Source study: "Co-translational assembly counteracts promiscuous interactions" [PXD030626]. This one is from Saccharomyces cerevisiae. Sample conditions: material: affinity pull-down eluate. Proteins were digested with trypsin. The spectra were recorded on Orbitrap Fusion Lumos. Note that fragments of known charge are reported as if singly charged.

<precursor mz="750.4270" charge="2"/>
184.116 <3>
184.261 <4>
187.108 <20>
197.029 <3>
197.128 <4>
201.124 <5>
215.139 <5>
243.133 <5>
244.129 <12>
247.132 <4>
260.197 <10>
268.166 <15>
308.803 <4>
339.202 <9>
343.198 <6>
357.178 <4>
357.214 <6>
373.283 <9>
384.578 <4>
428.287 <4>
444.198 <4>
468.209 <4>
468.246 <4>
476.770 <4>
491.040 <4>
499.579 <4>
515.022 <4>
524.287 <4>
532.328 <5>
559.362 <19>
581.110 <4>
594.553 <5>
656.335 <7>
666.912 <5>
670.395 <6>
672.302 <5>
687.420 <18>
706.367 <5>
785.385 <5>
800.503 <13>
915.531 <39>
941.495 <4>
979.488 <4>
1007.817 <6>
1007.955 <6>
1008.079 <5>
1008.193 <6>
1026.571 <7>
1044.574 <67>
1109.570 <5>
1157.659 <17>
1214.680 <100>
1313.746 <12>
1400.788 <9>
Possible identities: {"VSVGLEDIQWLLK": "99%"}
Theoretical neutral mass: 1498.8395 Da; Precursor mass error: -0.1 ppm; Cleavages seen: 11 of 12; Organism: Saccharomyces cerevisiae; Observed mass: 1498.839 Da; Order taken from the database: L12-K13
Peak identities: b2 (187.108), internal LE-CO (215.139), internal LE (243.133), internal SVG (244.129), y2 (260.197), b3-H2O (268.166), b4 (343.198), internal DIQ (357.178), internal SVGL (357.214), y3 (373.283), y4 (559.362), y5-NH3 (670.395), y5 (687.420), y6 (800.503), y7 (915.531), b9 (941.495), y8-H2O (1026.571), y8 (1044.574), b10-H2O (1109.570), y9 (1157.659), y10 (1214.680), y11 (1313.746), y12 (1400.788)